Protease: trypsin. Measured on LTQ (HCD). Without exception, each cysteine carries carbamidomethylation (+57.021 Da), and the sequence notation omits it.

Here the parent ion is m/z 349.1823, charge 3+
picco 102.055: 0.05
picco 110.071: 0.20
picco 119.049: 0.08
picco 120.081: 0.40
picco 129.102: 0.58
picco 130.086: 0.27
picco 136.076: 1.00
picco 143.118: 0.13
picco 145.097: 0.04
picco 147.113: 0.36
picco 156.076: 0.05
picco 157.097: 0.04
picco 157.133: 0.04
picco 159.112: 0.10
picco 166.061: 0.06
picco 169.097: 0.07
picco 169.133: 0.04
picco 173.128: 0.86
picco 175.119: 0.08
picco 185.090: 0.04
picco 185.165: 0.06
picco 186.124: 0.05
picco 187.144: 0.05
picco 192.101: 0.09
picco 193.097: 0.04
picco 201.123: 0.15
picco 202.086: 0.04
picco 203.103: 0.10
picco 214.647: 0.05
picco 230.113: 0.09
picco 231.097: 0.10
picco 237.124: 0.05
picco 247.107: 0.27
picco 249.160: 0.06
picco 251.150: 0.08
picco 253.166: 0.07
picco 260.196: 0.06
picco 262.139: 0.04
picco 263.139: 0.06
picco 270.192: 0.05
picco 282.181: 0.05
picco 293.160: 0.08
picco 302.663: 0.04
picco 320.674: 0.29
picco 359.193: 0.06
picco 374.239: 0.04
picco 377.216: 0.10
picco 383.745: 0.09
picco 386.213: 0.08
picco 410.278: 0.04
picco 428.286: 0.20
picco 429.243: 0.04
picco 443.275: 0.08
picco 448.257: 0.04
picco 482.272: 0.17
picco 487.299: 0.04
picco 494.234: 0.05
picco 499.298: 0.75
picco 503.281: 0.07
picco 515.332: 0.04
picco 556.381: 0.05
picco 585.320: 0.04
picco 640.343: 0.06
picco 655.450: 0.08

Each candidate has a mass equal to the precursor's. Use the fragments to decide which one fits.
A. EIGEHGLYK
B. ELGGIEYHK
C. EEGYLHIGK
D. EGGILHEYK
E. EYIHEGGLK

Option E, EYIHEGGLK. Match counts for b and y ions: 1 for A, 1 for B, 2 for C, 1 for D and 8 for E.

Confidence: 99%
Fragment assignments: 102.055 a1 | 110.071 immonium H | 129.102 y1-H2O | 130.086 y1-NH3 | 136.076 immonium Y | 147.113 y1 | 159.112 y3^2 | 260.196 y2 | 320.674 y6^2 | 374.239 y4 | 377.216 y7^2 | 503.281 y5 | 640.343 y6